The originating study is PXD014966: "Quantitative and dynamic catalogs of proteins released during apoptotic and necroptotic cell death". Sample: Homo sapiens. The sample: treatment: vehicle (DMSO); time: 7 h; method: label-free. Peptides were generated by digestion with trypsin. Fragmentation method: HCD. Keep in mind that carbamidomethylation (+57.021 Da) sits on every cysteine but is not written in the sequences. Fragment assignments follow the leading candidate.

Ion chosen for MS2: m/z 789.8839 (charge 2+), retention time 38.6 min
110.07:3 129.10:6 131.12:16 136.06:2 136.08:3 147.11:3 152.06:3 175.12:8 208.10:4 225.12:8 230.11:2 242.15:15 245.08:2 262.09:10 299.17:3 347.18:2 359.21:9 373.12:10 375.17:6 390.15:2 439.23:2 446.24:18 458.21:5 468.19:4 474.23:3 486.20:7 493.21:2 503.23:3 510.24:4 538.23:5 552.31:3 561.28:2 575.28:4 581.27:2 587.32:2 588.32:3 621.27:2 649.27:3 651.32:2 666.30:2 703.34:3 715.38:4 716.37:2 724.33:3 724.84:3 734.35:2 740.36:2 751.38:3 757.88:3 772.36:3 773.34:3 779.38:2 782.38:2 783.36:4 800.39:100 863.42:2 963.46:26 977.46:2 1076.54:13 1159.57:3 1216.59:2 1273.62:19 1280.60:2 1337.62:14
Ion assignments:
175.12: y1
359.21: y3
446.24: y4
575.28: y5
703.34: y6
800.39: y7
963.46: y8
1076.54: y9
1280.60: y11
1337.62: y12
242.15: b2
299.17: b3
503.23: b5
779.38: b7
782.38: y7-H2O
783.36: y7-NH3
1216.59: y11-CH4SO
1273.62: y12-CH4SO
724.33: y13-H2O++
225.12: b2-NH3
439.23: b5-CH4SO
486.20: b5-NH3
552.31: b6-CH4SO
715.38: b7-CH4SO
751.38: a7
757.88: precursor-CH4SO++
262.09: GGM[Oxidation] internal
375.17: GGM[Oxidation]L internal
390.15: QGGM[Oxidation] internal
136.08: imm. Y
724.84: y13-H2O++ iso1
Best match: LQGGM[Oxidation]LYPQESPSR
Est. probability: 0.99
Could also be: -
Chemical formula: C67H107N19O23S; Monoisotopic mass: 1577.7508 Da; Mass error: +1.6 ppm; Explained intensity: 73%; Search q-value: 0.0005; Source protein: Beta-glucuronidase (GUSB, P08236)